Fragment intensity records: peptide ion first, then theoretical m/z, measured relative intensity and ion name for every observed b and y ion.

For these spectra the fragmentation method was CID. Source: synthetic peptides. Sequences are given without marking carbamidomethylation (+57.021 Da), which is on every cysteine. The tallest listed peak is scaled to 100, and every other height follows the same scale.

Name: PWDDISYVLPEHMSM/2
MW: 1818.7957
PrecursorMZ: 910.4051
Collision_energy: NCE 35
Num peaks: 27
284.139 3 b2
399.166 9 b3
505.190 7 y4
514.193 25 b4
627.277 16 b5
634.232 3 y5
711.326 1 y12²⁺
714.309 8 b6
726.843 9 b12²⁺
731.285 100 y6
768.839 1 y13²⁺
792.364 6 b13²⁺
835.880 18 b14²⁺
844.369 60 y7
861.879 2 y14²⁺
877.373 10 b7
943.438 11 y8
976.441 27 b8
1089.525 36 b9
1106.501 12 y9
1186.578 1 b10
1193.533 24 y10
1306.617 6 y11
1315.620 2 b11
1421.644 3 y12
1452.679 2 b12
1536.671 7 y13

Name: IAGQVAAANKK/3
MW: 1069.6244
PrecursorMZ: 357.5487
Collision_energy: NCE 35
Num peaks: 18
147.113 2 y1
185.128 10 b2
195.129 2 y3²⁺
242.150 2 b3
266.166 3 y5²⁺
275.208 2 y2
301.685 3 y6²⁺
351.219 16 y7²⁺
370.208 2 b4
389.251 20 y3
415.248 4 y8²⁺
443.759 100 y9²⁺
460.288 3 y4
462.767 7 b10²⁺
469.277 5 b5
479.277 88 y10²⁺
531.325 8 y5
602.362 3 y6

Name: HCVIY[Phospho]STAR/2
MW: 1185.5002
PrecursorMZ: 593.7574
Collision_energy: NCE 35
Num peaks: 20
175.119 5 y1
246.156 4 y2
298.097 42 b2
347.204 2 y3
395.678 3 y6²⁺
397.165 16 b3
420.659 2 b6²⁺
434.236 10 y4
471.183 1 b7²⁺
506.702 2 b8²⁺
510.249 10 b4
525.228 22 y8²⁺
677.265 21 y5
753.279 7 b5
790.349 57 y6
840.311 2 b6
889.418 100 y7
941.359 1 b7
1012.396 9 b8
1049.449 31 y8

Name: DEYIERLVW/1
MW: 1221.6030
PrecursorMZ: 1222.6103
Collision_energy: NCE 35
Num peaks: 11
408.140 4 b3
521.224 2 b4
573.351 14 y4
650.267 2 b5
702.393 2 y5
806.368 17 b6
815.477 2 y6
919.452 10 b7
978.541 41 y7
1018.520 19 b8
1107.583 100 y8

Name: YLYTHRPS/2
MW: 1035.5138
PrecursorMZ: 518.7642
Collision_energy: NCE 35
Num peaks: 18
203.103 13 y2
248.635 42 y4²⁺
277.155 25 b2
299.159 4 y5²⁺
359.204 13 y3
380.690 59 y6²⁺
417.716 9 b6²⁺
437.233 19 y7²⁺
440.218 9 b3
466.243 100 b7²⁺
496.263 43 y4
541.266 3 b4
597.310 40 y5
678.325 7 b5
760.374 75 y6
834.426 19 b6
873.458 2 y7
931.478 2 b7

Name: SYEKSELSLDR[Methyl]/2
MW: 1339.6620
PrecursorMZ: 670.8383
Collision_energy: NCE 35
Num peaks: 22
189.135 1 y1
251.103 9 b2
304.162 2 y2
380.145 9 b3
417.246 5 y3
481.269 24 y8²⁺
504.278 27 y4
508.240 6 b4
545.791 19 y9²⁺
576.775 2 b10²⁺
595.272 8 b5
617.362 24 y5
627.322 3 y10²⁺
724.315 5 b6
746.404 27 y6
833.436 100 y7
837.399 7 b7
924.431 2 b8
961.531 22 y8
1037.515 2 b9
1090.574 12 y9
1152.542 12 b10

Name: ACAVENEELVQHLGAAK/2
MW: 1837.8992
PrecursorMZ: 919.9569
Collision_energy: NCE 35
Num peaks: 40
289.187 4 y3
303.112 21 b3
346.208 36 y4
402.181 11 b4
459.293 30 y5
468.785 6 y9²⁺
531.223 10 b5
533.306 2 y10²⁺
596.352 73 y6
597.828 17 y11²⁺
645.266 6 b6
654.849 9 y12²⁺
690.814 4 b12²⁺
719.370 32 y13²⁺
724.410 92 y7
747.356 2 b13²⁺
768.904 38 y14²⁺
774.309 17 b7
775.867 7 b14²⁺
804.423 65 y15²⁺
811.386 9 b15²⁺
823.478 100 y8
846.904 10 b16²⁺
884.438 20 y16²⁺
903.351 15 b8
936.562 66 y9
1016.435 21 b9
1065.605 83 y10
1115.504 29 b10
1194.648 43 y11
1243.562 10 b11
1308.691 89 y12
1380.621 25 b12
1437.733 81 y13
1493.705 49 b13
1536.802 15 y14
1550.727 11 b14
1607.839 9 y15
1621.764 20 b15
1692.801 9 b16

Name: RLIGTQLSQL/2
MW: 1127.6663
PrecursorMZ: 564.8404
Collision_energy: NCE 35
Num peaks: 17
260.160 10 y2
270.192 10 b2
347.193 20 y3
383.277 30 b3
391.748 25 b7²⁺
435.264 35 b8²⁺
440.298 5 b4
460.277 15 y4
499.293 50 b9²⁺
541.346 30 b5
588.335 10 y5
669.404 45 b6
746.404 15 y7
782.488 100 b7
859.488 10 y8
869.520 50 b8
997.579 10 b9

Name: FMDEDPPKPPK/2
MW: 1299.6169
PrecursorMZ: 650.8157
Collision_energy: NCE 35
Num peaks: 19
244.166 3 y2
279.116 4 b2
332.213 1 y6²⁺
341.218 22 y3
394.143 7 b3
469.313 2 y4
511.761 8 y9²⁺
523.186 4 b4
566.366 3 y5
577.282 5 y10²⁺
638.213 71 b5
663.419 100 y6
735.265 2 b6
778.446 5 y7
907.488 4 y8
960.413 15 b8
1022.515 12 y9
1153.556 1 y10
1154.519 1 b10